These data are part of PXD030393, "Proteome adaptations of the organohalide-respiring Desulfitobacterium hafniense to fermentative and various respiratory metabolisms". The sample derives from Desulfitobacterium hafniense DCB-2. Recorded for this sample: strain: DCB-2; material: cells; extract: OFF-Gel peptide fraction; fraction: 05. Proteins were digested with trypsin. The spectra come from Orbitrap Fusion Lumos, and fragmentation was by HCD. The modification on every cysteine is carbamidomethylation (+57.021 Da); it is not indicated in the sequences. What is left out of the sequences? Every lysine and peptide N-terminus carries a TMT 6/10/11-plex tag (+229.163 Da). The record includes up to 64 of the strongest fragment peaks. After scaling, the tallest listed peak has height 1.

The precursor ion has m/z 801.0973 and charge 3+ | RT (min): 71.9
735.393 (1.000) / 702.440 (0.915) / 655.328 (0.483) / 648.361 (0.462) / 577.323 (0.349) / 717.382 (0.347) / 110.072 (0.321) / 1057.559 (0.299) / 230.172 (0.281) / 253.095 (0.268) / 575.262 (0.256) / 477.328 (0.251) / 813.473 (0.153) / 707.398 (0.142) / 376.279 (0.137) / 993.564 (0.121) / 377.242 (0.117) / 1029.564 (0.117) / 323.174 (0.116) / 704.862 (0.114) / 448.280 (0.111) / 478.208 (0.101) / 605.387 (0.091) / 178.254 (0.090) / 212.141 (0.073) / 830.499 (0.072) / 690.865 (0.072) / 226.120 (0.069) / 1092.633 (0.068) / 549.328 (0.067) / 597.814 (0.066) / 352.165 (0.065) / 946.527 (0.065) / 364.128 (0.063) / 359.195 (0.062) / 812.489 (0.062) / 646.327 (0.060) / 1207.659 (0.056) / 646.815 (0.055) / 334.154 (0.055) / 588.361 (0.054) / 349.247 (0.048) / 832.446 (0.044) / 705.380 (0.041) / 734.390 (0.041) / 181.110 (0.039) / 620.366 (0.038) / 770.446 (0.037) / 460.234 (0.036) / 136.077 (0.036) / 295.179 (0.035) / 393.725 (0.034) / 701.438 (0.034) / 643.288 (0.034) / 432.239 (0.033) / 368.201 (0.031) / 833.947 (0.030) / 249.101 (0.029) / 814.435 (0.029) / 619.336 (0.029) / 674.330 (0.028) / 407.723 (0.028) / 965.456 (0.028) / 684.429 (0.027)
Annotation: b5 at 735.393, y4 at 702.440, b10(2+) at 655.328, b4 at 648.361, b3 at 577.323, b5-H2O at 717.382, Imm-H at 110.072, b8 at 1057.559, intact tag at 230.172, internal HD at 253.095, internal PPQHD at 575.262, y2 at 477.328, y5-NH3 at 813.473, a5 at 707.398, y1 at 376.279, y6 at 993.564, b1 at 377.242, a8 at 1029.564, internal PPQ at 323.174, b11(2+) at 704.862, b2 at 448.280, internal PQHD at 478.208, y3 at 605.387, y5 at 830.499, internal PQ at 226.120, y7 at 1092.633, a3 at 549.328, b9(2+) at 597.814, internal HDV at 352.165, y5-H2O at 812.489, b10-H2O(2+) at 646.327, y8 at 1207.659, b10-NH3(2+) at 646.815, y3-NH3 at 588.361, a1 at 349.247, b6 at 832.446, a4 at 620.366, internal PPQH at 460.234, Imm-Y at 136.077, y12(2+) at 833.947, b6-H2O at 814.435, internal PPQHDV at 674.330, y4-H2O at 684.429
Suggested sequence: FAEASPPQHDVYQPQTK, 99%
Elemental formula: C103[13C]8H167N25[15N]2O32; Calculated mass: 2400.2480 Da; Precursor mass error: +9.2 ppm; Share of listed intensity explained: 89%; Bonds covered: 15 of 16; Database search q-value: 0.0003; Source protein: Prokaryotic membrane lipoprotein lipid attachment site profile (Dhaf_4875, B8G0D3); Species: Desulfitobacterium hafniense; Precursor neutral mass: 2400.270 Da; Order taken from the database: P7-Q8